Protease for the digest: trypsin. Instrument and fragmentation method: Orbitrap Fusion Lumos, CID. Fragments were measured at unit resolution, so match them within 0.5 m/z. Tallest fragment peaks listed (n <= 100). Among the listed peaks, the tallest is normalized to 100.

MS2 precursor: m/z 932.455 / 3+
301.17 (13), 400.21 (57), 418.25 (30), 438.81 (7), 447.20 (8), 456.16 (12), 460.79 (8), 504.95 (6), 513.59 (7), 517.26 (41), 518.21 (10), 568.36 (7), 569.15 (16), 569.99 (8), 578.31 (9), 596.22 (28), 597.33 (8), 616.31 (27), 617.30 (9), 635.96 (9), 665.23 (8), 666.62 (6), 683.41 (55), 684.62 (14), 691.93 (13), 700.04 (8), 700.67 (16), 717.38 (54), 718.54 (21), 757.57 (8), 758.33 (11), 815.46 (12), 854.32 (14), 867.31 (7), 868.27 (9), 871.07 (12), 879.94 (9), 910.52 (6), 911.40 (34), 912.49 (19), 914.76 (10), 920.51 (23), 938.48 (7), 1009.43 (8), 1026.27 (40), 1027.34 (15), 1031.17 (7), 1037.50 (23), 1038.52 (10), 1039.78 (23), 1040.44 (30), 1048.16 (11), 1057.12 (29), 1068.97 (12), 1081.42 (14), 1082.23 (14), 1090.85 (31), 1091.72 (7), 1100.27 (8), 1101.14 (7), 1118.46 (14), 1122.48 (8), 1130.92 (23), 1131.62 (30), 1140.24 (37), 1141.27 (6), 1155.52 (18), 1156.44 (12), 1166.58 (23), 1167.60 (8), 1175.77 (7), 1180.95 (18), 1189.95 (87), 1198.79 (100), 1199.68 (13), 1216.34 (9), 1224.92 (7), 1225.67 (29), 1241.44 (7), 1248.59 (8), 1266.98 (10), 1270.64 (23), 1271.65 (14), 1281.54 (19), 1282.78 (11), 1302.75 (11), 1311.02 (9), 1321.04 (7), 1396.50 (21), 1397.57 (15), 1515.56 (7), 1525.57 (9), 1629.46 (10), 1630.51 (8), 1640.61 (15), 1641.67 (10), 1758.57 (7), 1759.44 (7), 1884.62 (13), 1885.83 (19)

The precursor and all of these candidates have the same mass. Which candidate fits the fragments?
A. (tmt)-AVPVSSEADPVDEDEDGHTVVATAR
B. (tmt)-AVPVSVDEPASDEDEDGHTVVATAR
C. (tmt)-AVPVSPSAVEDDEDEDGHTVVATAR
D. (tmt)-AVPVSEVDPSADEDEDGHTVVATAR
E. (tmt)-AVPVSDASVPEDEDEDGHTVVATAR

(C)
b and y ions with a match: 33 for A, 33 for B, 41 for C, 33 for D and 35 for E.

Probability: 99%
What each peak is: 301.17 b1 | 400.21 b2 | 418.25 y4 | 456.16 y9++ | 513.59 y10++ | 517.26 y5 | 518.21 y5 iso1 | 568.36 a4 | 578.31 b4-H2O or y11++ | 596.22 b4 | 597.33 b4 iso1 | 616.31 y6 | 617.30 y6 iso1 | 635.96 y12++ | 683.41 b5 | 700.67 y13++ | 717.38 y7 | 718.54 y7 iso1 | 758.33 y14++ | 815.46 y15++ | 854.32 y8 | 867.31 b7 | 879.94 y16++ | 910.52 a8 | 911.40 y9 | 912.49 y9 iso1 | 920.51 b8-H2O or y17-H2O++ | 938.48 b8 | 1009.43 y10-NH3 | 1037.50 b9 | 1038.52 b9 iso1 | 1040.44 b18++ | 1057.12 y20++ | 1081.42 b19-H2O++ | 1090.85 b19++ | 1100.27 y21++ | 1130.92 b20-H2O++ | 1140.24 b20++ | 1155.52 y11 | 1156.44 y11 iso1 | 1166.58 b10 | 1167.60 b10 iso1 | 1198.79 y23++ | 1224.92 b22++ | 1270.64 y12 | 1271.65 y12 iso1 | 1281.54 b11 | 1311.02 b24++ | 1525.57 b13 | 1640.61 b14 | 1641.67 b14 iso1 | 1758.57 y16 | 1759.44 y16 iso1